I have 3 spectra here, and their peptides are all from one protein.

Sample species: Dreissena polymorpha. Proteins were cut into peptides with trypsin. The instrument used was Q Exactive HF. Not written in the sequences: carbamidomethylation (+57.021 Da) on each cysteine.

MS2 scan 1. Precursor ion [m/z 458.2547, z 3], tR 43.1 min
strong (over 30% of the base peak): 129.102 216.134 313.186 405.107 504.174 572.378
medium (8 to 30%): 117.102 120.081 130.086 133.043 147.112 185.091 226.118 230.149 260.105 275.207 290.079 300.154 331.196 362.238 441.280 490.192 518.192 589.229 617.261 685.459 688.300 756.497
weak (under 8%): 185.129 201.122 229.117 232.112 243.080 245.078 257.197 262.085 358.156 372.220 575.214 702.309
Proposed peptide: VCEDIAILPSKK (confidence 0.99)
Fragment matches: 147.112 y1 | 275.207 y2 | 362.238 y3 | 230.149 y4(2+) | 572.378 y5 | 685.459 y6 | 756.497 y7 | 260.105 b2 | 504.174 b4 | 617.261 b5 | 688.300 b6 | 129.102 y1-H2O | 130.086 y1-NH3 | 257.197 y2-H2O | 441.280 y4-H2O | 232.112 a2 | 300.154 DIA internal | 313.186 PSK internal | 405.107 CED internal | 518.192 CEDI internal | 133.043 C(cam) immonium

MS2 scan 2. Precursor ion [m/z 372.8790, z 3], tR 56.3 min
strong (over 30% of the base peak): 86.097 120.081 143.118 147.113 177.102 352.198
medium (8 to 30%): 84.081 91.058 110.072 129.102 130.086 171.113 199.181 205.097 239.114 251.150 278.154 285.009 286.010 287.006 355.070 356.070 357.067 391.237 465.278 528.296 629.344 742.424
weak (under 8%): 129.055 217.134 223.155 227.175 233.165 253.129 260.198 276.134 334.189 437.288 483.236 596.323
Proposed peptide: VAGFLTHLMK (confidence 0.99)
Fragment matches: 147.113 y1 | 278.154 y2 | 391.237 y3 | 528.296 y4 | 629.344 y5 | 742.424 y6 | 171.113 b2 | 129.102 y1-H2O | 130.086 y1-NH3 | 143.118 a2 | 177.102 GF-CO internal | 205.097 GF internal | 223.155 HL-CO internal | 239.114 TH internal | 251.150 HL internal | 276.134 AGF internal | 334.189 LTH-H2O internal | 352.198 LTH internal | 483.236 THLM internal | 84.081 K-NH3 immonium | 86.097 L/I immonium | 110.072 H immonium | 120.081 F immonium

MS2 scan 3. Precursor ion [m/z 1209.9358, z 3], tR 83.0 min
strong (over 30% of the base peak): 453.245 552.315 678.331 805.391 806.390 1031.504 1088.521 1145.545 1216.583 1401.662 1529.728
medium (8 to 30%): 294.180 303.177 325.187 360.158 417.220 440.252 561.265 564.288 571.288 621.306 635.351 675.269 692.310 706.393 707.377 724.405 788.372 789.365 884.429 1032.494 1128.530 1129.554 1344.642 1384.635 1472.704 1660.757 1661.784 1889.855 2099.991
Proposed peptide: MLDFANIPNLQVTAPITQMGAGQAGGPQQGGFNQR (confidence 0.99)
Fragment matches: 303.177 y2 | 417.220 y3 | 564.288 y4 | 621.306 y5 | 678.331 y6 | 806.390 y7 | 1031.504 y9 | 1088.521 y10 | 1145.545 y11 | 1216.583 y12 | 1344.642 y13 | 1401.662 y14 | 1472.704 y15 | 1529.728 y16 | 1660.757 y17 | 1889.855 y19 | 2099.991 y21 | 360.158 b3 | 692.310 b6 | 805.391 b7 | 789.365 y7-NH3 | 1384.635 y14-NH3 | 788.372 b7-NH3 | 884.429 b8-H2O | 325.187 NIP internal | 440.252 PITQ internal | 453.245 PNLQ internal | 552.315 PNLQV internal | 571.288 PITQM internal

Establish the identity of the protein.
Small ribosomal subunit protein eS17 (DPMN_113043, A0A9D4QQB1).

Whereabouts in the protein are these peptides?
VCEDIAILPSKK (34-45), VAGFLTHLMK (50-59), MLDFANIPNLQVTAPITQMGAGQAGGPQQGGFNQR (109-143).

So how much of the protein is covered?
Residue count: 57 covered of 146 total (39%).